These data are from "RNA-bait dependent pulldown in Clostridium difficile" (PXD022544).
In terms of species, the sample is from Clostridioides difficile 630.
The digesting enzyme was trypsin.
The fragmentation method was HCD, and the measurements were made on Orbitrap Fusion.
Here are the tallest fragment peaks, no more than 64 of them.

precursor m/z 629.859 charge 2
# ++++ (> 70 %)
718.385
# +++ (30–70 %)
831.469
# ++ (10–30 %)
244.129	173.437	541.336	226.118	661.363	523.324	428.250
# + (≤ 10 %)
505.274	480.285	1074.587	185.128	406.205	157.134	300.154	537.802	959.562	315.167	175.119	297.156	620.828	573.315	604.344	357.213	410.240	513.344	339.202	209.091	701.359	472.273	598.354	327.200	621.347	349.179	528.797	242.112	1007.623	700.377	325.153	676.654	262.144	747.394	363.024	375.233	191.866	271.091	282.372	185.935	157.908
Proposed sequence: LADKLGGVVGSSR
Posterior probability: 0.99
Formula: C53H95N17O18 | Calculated monoisotopic mass: 1257.7041 Da | Intensity explained: 82% | Bond coverage: 11 of 12 | Protein: Alpha-subunit of electron transfer flavoprotein (etfA1, Q188I8) | Residues: 240-252 | Taxon: Clostridioides difficile | Residues whose order the peaks leave open: none
Peak labels:
y8 718.39
y9 831.47
internal DK 244.13
b5 541.34
y7 661.36
b5-H2O 523.32
b4 428.25
y5 505.27
y10²⁺ 480.29
y11 1074.59
b2 185.13
y4 406.21
a2 157.13
b3 300.15
y11²⁺ 537.80
y10 959.56
internal ADK 315.17
y1 175.12
y12²⁺ 573.32
y6 604.34
internal DKL 357.21
b4-H2O 410.24
y8-NH3 701.36
b6 598.35
internal LGGV 327.20
precursor-NH3²⁺ 621.35
y3 349.18
y11-H2O²⁺ 528.80
y8-H2O 700.38